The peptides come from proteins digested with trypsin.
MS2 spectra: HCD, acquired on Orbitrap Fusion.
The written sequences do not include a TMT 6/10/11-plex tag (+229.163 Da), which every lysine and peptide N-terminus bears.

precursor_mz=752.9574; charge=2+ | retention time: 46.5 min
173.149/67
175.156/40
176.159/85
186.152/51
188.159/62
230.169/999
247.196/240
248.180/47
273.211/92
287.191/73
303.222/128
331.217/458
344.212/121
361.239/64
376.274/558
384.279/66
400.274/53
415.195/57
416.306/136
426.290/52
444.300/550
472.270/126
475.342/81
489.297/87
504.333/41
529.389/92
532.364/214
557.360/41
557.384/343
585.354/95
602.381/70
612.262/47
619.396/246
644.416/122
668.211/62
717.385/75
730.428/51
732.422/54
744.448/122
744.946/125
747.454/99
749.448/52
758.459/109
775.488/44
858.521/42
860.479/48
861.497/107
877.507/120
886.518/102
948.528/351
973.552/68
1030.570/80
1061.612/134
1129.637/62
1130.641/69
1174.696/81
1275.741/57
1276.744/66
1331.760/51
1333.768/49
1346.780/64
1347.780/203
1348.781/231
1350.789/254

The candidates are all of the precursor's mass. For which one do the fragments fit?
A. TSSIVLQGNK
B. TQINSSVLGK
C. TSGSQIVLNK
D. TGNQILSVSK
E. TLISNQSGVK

E; TLISNQSGVK. In terms of matched b and y ions, the counts are 4 for A, 5 for B, 4 for C, 4 for D and 18 for E.

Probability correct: 99%
Annotation: y1 (376.27), y2 (475.34), y3 (532.36), y4 (619.40), y5 (747.45), y6 (861.50), y7 (948.53), y8 (1061.61), y9 (1174.70), b1 (331.22), b2 (444.30), b3 (557.38), b4 (644.42), b5 (758.46), b6 (886.52), b7 (973.55), b8 (1030.57), b9 (1129.64), y5-NH3 (730.43), b2-H2O (426.29), a1 (303.22), a2 (416.31), a3 (529.39), a6 (858.52), precursor-NH3++ (744.45), intact tag (230.17), precursor-NH3++ isotope (744.95), b9 isotope (1130.64)